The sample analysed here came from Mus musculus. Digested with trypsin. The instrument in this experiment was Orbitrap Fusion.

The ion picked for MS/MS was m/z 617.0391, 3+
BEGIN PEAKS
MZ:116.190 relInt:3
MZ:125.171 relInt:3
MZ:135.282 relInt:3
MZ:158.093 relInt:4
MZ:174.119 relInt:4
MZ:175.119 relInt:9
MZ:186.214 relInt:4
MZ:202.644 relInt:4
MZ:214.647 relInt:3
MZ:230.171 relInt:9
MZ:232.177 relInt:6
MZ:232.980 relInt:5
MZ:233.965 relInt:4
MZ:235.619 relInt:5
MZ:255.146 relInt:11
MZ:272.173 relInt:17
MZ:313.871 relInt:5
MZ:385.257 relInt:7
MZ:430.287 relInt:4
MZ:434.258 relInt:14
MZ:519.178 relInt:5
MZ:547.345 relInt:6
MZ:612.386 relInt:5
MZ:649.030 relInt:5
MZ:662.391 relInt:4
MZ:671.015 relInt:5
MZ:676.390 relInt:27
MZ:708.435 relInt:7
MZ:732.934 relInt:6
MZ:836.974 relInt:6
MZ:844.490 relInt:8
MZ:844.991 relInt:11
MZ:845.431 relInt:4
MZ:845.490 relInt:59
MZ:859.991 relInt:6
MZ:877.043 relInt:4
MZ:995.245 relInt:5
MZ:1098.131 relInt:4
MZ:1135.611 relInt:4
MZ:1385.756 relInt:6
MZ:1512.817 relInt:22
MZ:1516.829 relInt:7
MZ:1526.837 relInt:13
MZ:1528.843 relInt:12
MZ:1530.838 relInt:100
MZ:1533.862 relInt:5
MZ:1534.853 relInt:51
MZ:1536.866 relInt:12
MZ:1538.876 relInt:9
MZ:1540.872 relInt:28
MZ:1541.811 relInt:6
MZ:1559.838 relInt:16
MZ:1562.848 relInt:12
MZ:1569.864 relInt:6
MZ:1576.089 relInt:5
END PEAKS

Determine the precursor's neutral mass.
Neutral mass: 1848.095 Da; formula: (m/z − 1.00728) × 3.

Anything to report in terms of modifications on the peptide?
Yes. Modification entry: a TMTpro tag on the N-terminus and a TMTpro tag on K5.

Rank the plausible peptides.
[TMTpro]-ELEEK[TMTpro]NILPR
ID confidence: 0.99

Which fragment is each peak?
676.390  b(3)
272.173  y(2)
434.258  b(1)
255.146  y(2)-NH3
175.119  y(1)
708.435  y(9)++
385.257  y(3)
732.934  b(7)++
547.345  b(2)
612.386  y(5)
158.093  y(1)-NH3

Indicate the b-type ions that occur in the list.
b1, b2, b3 and b7.

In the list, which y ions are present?
y1, y2, y3, y5 and y9.